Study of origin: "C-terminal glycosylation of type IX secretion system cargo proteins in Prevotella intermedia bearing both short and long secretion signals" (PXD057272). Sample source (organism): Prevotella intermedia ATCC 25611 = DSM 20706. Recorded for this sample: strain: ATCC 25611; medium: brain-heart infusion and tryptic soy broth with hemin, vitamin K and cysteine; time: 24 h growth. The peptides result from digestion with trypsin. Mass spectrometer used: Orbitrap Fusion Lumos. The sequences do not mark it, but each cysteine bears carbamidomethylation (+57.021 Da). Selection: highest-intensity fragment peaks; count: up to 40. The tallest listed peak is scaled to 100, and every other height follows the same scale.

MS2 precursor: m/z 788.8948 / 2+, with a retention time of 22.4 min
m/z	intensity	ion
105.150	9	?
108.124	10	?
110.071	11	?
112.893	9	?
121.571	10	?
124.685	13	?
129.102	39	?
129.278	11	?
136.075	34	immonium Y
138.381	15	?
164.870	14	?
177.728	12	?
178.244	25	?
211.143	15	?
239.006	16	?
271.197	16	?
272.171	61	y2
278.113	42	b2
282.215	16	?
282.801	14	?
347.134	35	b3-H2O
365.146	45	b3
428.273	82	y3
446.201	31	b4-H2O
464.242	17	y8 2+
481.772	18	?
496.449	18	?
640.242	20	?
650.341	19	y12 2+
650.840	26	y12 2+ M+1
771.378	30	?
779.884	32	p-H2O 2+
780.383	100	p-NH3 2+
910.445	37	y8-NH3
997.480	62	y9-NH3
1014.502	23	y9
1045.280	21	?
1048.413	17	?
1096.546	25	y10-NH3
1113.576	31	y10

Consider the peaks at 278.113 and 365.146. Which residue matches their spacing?
Here the gap is 87.033, a match for serine (S) with its residue mass of 87.032.

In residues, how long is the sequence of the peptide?
The peptide is 14 residues long.

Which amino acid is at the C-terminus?
R, arginine.

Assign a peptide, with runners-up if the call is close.
YNSVVSGAQQDRPR
Estimated confidence: very strong

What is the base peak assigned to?
At m/z 780.383 the ion is p-NH3 2+, which denotes the whole peptide after loss of ammonia.

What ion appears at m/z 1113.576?
m/z 1113.576 is y10: the last 10 residues (VSGAQQDRPR), charge 1+.

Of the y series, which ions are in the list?
y2, y3, y8, y9, y10 and y12.

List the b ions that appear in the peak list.
b2 and b3.